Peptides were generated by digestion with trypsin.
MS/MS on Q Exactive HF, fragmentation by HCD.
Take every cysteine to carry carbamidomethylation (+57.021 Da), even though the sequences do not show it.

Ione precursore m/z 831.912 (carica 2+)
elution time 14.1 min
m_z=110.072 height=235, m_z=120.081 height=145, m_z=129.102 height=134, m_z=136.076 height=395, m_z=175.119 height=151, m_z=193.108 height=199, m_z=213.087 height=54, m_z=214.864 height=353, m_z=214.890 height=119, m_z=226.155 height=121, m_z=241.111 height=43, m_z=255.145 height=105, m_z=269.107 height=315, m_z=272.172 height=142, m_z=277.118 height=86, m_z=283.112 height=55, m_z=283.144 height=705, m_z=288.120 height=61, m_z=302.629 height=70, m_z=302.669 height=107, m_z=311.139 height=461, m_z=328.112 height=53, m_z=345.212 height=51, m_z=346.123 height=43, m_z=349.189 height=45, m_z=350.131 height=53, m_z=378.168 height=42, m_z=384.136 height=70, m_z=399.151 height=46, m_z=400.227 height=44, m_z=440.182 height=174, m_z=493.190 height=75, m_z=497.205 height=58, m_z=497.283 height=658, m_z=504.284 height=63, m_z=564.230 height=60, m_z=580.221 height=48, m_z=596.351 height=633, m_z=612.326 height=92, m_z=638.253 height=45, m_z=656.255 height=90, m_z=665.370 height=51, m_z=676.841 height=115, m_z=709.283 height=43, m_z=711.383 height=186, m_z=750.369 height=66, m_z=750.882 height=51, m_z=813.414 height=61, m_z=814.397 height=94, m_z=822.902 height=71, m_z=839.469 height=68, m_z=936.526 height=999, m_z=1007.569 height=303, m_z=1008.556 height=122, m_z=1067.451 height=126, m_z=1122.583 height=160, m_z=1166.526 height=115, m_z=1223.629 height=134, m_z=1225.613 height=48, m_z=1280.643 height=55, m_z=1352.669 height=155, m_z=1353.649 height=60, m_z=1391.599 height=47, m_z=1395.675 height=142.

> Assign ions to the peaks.
mz,ion
936.53,y9
283.14,a2
497.28,y5
596.35,y6
311.14,b2
136.08,immonium Y
1007.57,y10
711.38,y7
440.18,b3
1122.58,y11
1352.67,y13
175.12,y1
120.08,immonium F
272.17,y2
1223.63,y12
1067.45,b9
226.16,internal-PK
1166.53,b10
676.84,y13^2
255.15,y2-NH3
612.33,y12^2
656.26,b5
277.12,internal-FE
493.19,internal-FETD
822.90,precursor-H2O^2
839.47,y8
750.37,y14^2
504.28,y10^2
288.12,internal-TDA
328.11,internal-ETD-H2O
638.25,b5-H2O
400.23,y4
709.28,b6-H2O
346.12,internal-ETD
378.17,internal-FET

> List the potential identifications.
YFETDAPKDVPGAPR - near certain, 99%

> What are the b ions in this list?
b2, b3, b5, b9 and b10.

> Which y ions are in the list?
y1, y2, y4, y5, y6, y7, y8, y9, y10, y11, y12, y13 and y14.

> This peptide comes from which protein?
Oxygen-dependent coproporphyrinogen-III oxidase, chloroplastic (LOC100832294, I1J1N0), residues 198 to 212.

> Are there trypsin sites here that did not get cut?
The chain stayed uncut after K8, which makes 1.